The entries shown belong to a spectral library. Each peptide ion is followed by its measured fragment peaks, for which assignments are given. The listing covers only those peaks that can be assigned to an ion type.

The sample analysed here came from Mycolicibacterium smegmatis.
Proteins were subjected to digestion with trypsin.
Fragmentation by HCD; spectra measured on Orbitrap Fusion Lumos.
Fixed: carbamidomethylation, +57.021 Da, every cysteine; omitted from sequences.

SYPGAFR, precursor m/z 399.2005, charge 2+
- (547.297 714) y5
- (530.271 74) y5-NH3
- (450.244 588) y4
- (393.223 83) y3
- (373.185 30) internal PGAF
- (322.187 34) y2
- (305.160 55) y2-NH3
- (274.152 719) y5²⁺
- (226.118 85) internal PGA
- (223.107 999) a2
- (175.118 144) y1
- (155.081 56) internal PG
- (136.075 134) imm Y
Confidence in the match: near certain

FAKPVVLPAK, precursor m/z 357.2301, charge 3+
- (723.475 71) y7
- (642.395 190) b6
- (626.425 43) y6
- (543.327 267) b5
- (527.352 103) y5
- (428.285 181) y4
- (424.291 112) internal KPVV
- (362.241 89) y7²⁺
- (325.222 146) internal KPV
- (315.202 999) y3
- (296.196 308) internal PVV
- (218.149 389) y2
- (200.138 119) y2-H2O
- (169.096 228) internal PA
- (147.112 426) y1
- (130.086 222) y1-NH3
- (129.102 782) y1-H2O
- (120.080 837) imm F
Confidence in the match: near certain

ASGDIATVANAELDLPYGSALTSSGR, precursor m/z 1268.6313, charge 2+
- (1821.886 132) y18
- (1566.778 128) y15 13C
- (1565.774 77) y15
- (1436.728 164) y14
- (1323.645 224) y13
- (1208.622 202) y12
- (1095.537 999) y11
- (1077.517 85) y11-H2O
- (835.425 136) y9
- (778.403 77) y8
- (768.388 85) b9-H2O
- (715.357 115) b8
- (697.350 143) b8-H2O
- (691.367 71) y7
- (620.332 109) y6
- (598.281 197) b7-H2O
- (507.250 137) y5
- (497.236 70) b6-H2O
- (444.207 179) b5
- (426.198 80) b5-H2O
- (416.211 72) a5
- (406.203 124) y4
- (331.124 147) b4
- (260.087 92) internal SGD
Confidence in the match: near certain

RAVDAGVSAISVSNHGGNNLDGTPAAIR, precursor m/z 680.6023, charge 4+
- (946.986 187) y19²⁺
- (940.516 164) b10
- (903.940 555) b19²⁺
- (890.435 456) y18²⁺
- (827.435 652) b9
- (800.422 921) y8
- (797.384 115) y16²⁺
- (782.412 159) y8-H2O
- (756.393 165) b8
- (738.387 255) b8-H2O
- (685.396 400) y7
- (669.366 287) b7
- (640.660 141) b20³⁺
- (628.372 112) y6
- (570.296 345) b6
- (527.328 999) y5
- (442.238 153) b4
- (405.216 267) b9-H2O²⁺
- (378.703 109) b8²⁺
- (369.697 269) b8-H2O²⁺
- (359.239 99) y3
- (341.180 116) internal TPAA
- (272.159 121) internal SAI
- (264.168 307) y5²⁺
- (201.122 300) internal IS
- (175.118 140) y1
- (173.127 300) internal IS-CO
Confidence in the match: near certain

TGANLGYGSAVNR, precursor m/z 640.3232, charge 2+
- (1050.530 56) y10
- (936.485 160) y9
- (823.402 999) y8
- (806.382 27) y8-NH3
- (805.388 22) y8-H2O
- (766.381 247) y7
- (660.297 25) b7-NH3
- (659.314 25) b7-H2O
- (631.809 61) parent-NH3²⁺
- (631.314 37) parent-H2O²⁺
- (603.318 473) y6
- (546.296 89) y5
- (497.234 73) b6-NH3
- (457.239 120) b5
- (440.212 109) b5-NH3
- (429.244 84) a5
- (388.229 30) y3
- (344.155 150) b4
- (327.129 43) b4-NH3
- (326.145 40) b4-H2O
- (316.160 22) a4
- (289.161 40) y2
- (243.107 34) internal GAN
- (230.112 93) b3
- (228.133 63) internal NL
- (200.138 45) internal NL-CO
- (186.086 27) internal AN
- (175.118 50) y1
- (159.076 102) b2
- (129.065 22) internal GA
Confidence in the match: near certain